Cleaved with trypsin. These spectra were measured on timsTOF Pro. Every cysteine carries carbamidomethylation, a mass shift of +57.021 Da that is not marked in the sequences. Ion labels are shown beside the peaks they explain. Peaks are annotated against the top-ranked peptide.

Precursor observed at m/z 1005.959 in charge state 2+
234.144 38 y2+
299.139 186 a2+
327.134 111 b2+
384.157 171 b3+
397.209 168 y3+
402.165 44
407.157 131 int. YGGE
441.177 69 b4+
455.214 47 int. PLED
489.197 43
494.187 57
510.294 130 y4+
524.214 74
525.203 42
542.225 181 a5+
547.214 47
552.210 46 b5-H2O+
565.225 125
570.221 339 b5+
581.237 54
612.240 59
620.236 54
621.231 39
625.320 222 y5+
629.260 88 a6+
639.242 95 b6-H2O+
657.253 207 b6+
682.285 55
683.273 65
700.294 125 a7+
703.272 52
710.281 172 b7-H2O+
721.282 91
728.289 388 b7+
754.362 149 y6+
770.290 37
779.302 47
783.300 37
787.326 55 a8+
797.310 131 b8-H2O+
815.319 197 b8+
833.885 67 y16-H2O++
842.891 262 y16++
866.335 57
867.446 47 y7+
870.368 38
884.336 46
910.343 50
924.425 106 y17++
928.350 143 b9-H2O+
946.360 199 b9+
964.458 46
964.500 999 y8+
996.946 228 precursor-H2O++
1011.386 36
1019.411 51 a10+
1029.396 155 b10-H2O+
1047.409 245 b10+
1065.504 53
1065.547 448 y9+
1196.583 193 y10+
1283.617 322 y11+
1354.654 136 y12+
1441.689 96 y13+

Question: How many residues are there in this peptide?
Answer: Residue count: 18.

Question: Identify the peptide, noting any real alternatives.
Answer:
1. YYGGESASMTPLEDLYSK	0.99

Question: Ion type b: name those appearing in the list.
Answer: b2, b3, b4, b5, b6, b7, b8, b9 and b10.

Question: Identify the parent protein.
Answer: DUF4200 domain-containing protein (XAT740_LOCUS7468, A0A813YV36, Adineta ricciae), residues 38 to 55; the same sequence is also encoded elsewhere (other genes: 7).

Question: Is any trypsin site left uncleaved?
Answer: Count: 0.

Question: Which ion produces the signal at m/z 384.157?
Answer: m/z 384.157 is assigned as b3+, that is, the first 3 residues (YYG), charge 1+.